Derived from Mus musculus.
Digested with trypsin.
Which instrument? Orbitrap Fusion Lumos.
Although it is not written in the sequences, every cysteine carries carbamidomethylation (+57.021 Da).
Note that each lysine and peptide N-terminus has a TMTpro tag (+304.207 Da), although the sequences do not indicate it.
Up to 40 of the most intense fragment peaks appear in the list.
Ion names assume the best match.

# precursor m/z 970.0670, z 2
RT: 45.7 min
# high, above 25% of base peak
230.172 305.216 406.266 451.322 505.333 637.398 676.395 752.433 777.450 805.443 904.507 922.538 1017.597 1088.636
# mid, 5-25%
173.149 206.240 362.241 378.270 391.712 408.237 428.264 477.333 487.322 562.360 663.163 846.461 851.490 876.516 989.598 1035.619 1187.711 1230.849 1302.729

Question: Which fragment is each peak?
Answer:
- y1, 451.322
- y2, 637.398
- y3, 752.433
- y4, 851.490
- y5, 922.538
- y6, 1035.619
- b1, 406.266
- b2, 505.333
- b3, 562.360
- b4, 676.395
- b5, 805.443
- b6, 904.507
- b7, 1017.597
- b8, 1088.636
- b9, 1187.711
- b10, 1302.729
- b2-H2O, 487.322
- a1, 378.270
- a2, 477.333
- a5, 777.450
- a6, 876.516
- a7, 989.598
- cleaved tag, 305.216

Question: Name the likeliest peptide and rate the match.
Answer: TVGNEVIAVDWK, probability 99%

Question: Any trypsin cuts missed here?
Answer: Zero missed sites.

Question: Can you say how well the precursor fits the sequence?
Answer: Theoretical m/z = 970.0609, thus error = +6.3 ppm.

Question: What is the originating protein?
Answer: Isoform 2 of Protein FAM131B (Fam131b, Q3TY60-2), residues 8 to 19.

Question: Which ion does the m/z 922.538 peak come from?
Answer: Peak at m/z 922.538, assigned y5: the last 5 residues (AVDWK), charge 1+.